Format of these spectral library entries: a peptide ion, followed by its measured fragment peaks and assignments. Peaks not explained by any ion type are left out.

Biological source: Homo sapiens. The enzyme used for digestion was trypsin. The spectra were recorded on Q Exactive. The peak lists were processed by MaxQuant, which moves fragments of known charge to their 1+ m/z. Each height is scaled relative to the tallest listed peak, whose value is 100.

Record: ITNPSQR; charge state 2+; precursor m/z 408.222
158.0920 3 <y1-NH3>
175.1190 19 <y1>
187.1445 18 <a2>
198.0870 4 <int(TN-H2O)>
215.1382 26 <b2>
216.0980 6 <int(TN)>
244.1339 14 <y4 2+>
303.1807 4 <y2>
390.2088 6 <y3>
470.2343 6 <y4-NH3>
487.2611 100 <y4>
601.3052 95 <y5>
702.3610 51 <y6>
Confidence in the match: 0.99

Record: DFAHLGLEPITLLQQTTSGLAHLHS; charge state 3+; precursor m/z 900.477
187.1439 3 <int(IT-CO)>
215.1392 8 <int(IT)>
235.1074 2 <a2>
242.1490 7 <int(LQ)>
243.1075 11 <y2>
251.1502 8 <int(HL)>
257.1234 6 <int(QQ)>
294.1806 22 <int(PIT-H2O)>
312.1909 6 <int(PIT)>
356.1910 3 <y3>
443.2032 7 <a4>
471.1971 23 <b4>
493.2482 9 <y4>
547.2830 2 <b10 2+>
564.2881 10 <y5>
567.2897 6 <y11-H2O 2+>
584.2783 21 <b5>
623.2938 3 <b6-H2O>
631.3261 3 <y12-H2O 2+>
641.3030 12 <b6>
677.3714 2 <y6>
734.3940 21 <y7>
754.3854 16 <b7>
821.4252 25 <y8>
883.4288 100 <b8>
922.4734 27 <y9>
980.4816 12 <b9>
1023.5144 50 <y10>
1093.5599 24 <b10>
1134.5603 32 <y11-NH3>
1151.5835 28 <y11>
1176.5979 77 <b11-H2O>
1194.6112 50 <b11>
1261.6206 3 <y12-H2O>
1262.6113 32 <y12-NH3>
1279.6440 28 <y12>
1289.6837 36 <b12-H2O>
1307.6996 39 <b12>
1375.7034 3 <y13-NH3>
1392.7123 13 <y13>
1420.7903 21 <b13>
1505.8190 3 <y14>
1548.8398 16 <b14>
Confidence in the match: 0.99

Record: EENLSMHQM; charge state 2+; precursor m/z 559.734
231.0976 29 <a2>
241.0819 33 <b2-H2O>
244.0932 6 <int(EN)>
259.0953 24 <b2>
261.0902 6 <y2-NH3>
266.1244 18 <int(HQ)>
269.1061 20 <int(MH)>
278.1176 5 <y2>
297.1550 5 <int(NLS-H2O)>
315.1660 17 <int(NLS)>
355.1276 100 <b3-H2O>
373.1326 6 <b3>
397.1638 10 <y3-H2O>
415.1750 39 <y3>
484.1974 17 <int(SMHQ)>
546.2156 16 <y4>
616.2191 10 <y5-NH3>
633.2466 65 <y5>
746.3353 15 <y6>
860.3738 18 <y7>
Confidence in the match: 0.99

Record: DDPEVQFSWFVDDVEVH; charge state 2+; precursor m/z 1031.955
156.0761 40 <y1>
159.0908 4 <immonium W>
199.1065 32 <int(PE-CO)>
227.1016 100 <int(PE)>
228.1333 13 <int(VQ)>
255.1439 16 <y2>
276.1324 4 <int(QF)>
310.1016 5 <b3-H2O>
326.1696 58 <int(PEV)>
328.1123 15 <b3>
330.1274 3 <int(VDD)>
342.1284 4 <int(DPE)>
366.1753 3 <y3-H2O>
375.2017 4 <int(VQF)>
384.1858 27 <y3>
421.1858 5 <int(FSW)>
429.1590 10 <a4>
439.1423 16 <b4-H2O>
454.2294 32 <int(PEVQ)>
457.1543 82 <b4>
459.1677 11 <int(DDVE)>
477.1931 5 <int(FVDD)>
483.2527 17 <y4>
528.2282 11 <a5>
538.2105 4 <b5-H2O>
556.2213 55 <b5>
598.2797 20 <y5>
601.2924 6 <int(PEVQF)>
684.2812 27 <b6>
713.3078 30 <y6>
812.3740 30 <y7>
831.3542 29 <b7>
918.3815 8 <b8>
959.4417 56 <y8>
1145.5134 39 <y9>
1214.5389 4 <y10-H2O>
1232.5526 85 <y10>
1379.6248 79 <y11>
1490.6600 83 <y12-NH3>
1507.6804 27 <y12>
1508.6729 30 <y12 isotope>
1606.7352 18 <y13>
1832.8451 17 <y15>
Confidence in the match: 0.99

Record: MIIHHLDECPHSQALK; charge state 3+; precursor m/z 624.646
147.1121 39 <y1>
201.1229 15 <int(LD-CO)>
216.0978 25 <int(SQ)>
217.1364 88 <a2>
223.1541 13 <int(IH-CO)>
229.1174 22 <int(LD)>
245.1308 38 <b2>
251.1488 34 <int(IH)>
275.1241 22 <int(HH)>
506.7402 9 <y9 2+>
546.3230 26 <y5>
632.3301 9 <b5>
683.3840 30 <y6>
762.3450 8 <b13-H2O 2+>
780.4321 62 <y7>
806.8698 30 <b14 2+>
860.4435 16 <b7>
862.4189 37 <y15-NH3 2+>
1092.4821 13 <b9>
1127.5048 7 <y10>
1240.5974 27 <y11>
1377.6539 100 <y12>
1514.7087 84 <y13>
1627.7915 55 <y14>
Confidence in the match: 0.99